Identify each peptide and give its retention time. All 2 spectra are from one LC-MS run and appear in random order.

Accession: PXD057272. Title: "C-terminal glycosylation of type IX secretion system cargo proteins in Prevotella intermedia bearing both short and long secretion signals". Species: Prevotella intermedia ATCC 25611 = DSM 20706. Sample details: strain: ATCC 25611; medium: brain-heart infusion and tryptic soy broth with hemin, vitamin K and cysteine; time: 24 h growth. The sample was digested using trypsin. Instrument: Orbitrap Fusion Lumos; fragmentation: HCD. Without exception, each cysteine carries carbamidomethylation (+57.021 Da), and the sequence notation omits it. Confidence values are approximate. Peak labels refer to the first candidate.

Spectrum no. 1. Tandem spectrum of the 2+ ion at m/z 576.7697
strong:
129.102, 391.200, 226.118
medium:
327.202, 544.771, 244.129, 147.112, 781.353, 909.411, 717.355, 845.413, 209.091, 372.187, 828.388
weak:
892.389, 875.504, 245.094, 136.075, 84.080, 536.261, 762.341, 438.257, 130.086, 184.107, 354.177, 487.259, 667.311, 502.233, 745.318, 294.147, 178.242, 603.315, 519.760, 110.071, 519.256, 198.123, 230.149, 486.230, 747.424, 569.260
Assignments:
129.10 → y1-H2O
391.20 → y3
226.12 → b2-H2O
327.20 → y3-CH4SO
544.77 → parent-CH4SO++
244.13 → b2
147.11 → y1
781.35 → y6
909.41 → y7
717.36 → y6-CH4SO
845.41 → y7-CH4SO
372.19 → b3
892.39 → y7-NH3
245.09 → PM(ox) internal
84.08 → imm K-NH3
762.34 → b6
130.09 → y1-NH3
354.18 → b3-H2O
487.26 → y8-CH4SO++
667.31 → y5
502.23 → y4-H2O
745.32 → b6-NH3
294.15 → y2
603.32 → y5-CH4SO
519.76 → y8++ iso1
519.26 → y8++
230.15 → y2-CH4SO
486.23 → b4
Putative peptide: DKQNFEPM(ox)K (prob. 98%)
Elution time: 19.7 minutes

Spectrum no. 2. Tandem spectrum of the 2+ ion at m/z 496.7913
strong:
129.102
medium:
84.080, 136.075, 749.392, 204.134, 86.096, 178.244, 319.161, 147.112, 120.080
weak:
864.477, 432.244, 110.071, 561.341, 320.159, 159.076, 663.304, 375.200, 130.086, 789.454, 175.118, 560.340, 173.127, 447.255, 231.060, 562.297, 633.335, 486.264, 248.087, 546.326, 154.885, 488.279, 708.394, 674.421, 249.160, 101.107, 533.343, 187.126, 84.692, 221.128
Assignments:
129.10 → y1-H2O
84.08 → imm K-NH3
136.08 → imm Y
204.13 → y2
86.10 → imm L/I
319.16 → y3
147.11 → y1
864.48 → y8
432.24 → y4
561.34 → b5
320.16 → GVY internal
130.09 → y1-NH3
789.45 → b7
488.28 → parent-NH3++
708.39 → y6
674.42 → b6
101.11 → a1
533.34 → a5
Putative peptide: KGVYIIN(deam)GK (prob. 99%)
Elution time: 26.5 minutes